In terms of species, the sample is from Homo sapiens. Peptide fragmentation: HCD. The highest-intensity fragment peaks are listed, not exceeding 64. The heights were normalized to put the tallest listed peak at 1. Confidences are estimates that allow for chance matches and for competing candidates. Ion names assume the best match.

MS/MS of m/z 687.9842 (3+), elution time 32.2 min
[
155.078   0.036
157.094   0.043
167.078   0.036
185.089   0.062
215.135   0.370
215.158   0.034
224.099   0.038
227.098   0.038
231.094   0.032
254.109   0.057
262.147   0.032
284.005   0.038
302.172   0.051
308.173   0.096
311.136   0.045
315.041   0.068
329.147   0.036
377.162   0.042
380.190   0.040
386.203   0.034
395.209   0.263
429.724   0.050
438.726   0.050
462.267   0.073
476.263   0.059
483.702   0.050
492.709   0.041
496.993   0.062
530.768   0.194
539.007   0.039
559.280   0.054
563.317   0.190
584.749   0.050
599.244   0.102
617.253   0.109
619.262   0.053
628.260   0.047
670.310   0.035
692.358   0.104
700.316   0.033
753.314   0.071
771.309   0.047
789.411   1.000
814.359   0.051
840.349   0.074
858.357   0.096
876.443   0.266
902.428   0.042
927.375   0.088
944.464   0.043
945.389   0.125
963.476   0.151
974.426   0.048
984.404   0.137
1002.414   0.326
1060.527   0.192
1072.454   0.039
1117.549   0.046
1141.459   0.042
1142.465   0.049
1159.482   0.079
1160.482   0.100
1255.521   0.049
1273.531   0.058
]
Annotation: int(TSL) 302.17, int(PGSS) 329.15, b7-H2O++ 377.16, y7-H2O++ 386.20, y7++ 395.21, y8-H2O++ 429.72, y8++ 438.73, y4+ 462.27, b10-H2O++ 492.71, y10++ 530.77, y11++ 559.28, y5+ 563.32, b12-H2O++ 584.75, b5-H2O+ 599.24, b5+ 617.25, b13-H2O++ 628.26, y6+ 692.36, b7-H2O+ 753.31, y7+ 789.41, b8-H2O+ 840.35, b8+ 858.36, y8+ 876.44, y18++ 902.43, b9-H2O+ 927.38, b9+ 945.39, y9+ 963.48, b10-H2O+ 984.40, b10+ 1002.41, y10+ 1060.53, y11+ 1117.55, b13-H2O+ 1255.52, b13+ 1273.53
Hits:
#1 Q(deam)ESRDPGSSGPSSPETSLSR	0.99
Modified residues: deamidation on Q1 | Formula: C81H132N26O37 | Calculated mass: 2060.9247 Da | Intensity explained: 69% | Source protein: SHC-transforming protein 4 (SHC4, Q6S5L8) | Residues: 120-139 | Order not fixed by the main ion series: Q1-E2, S3-D5, P6-S8, S17-R20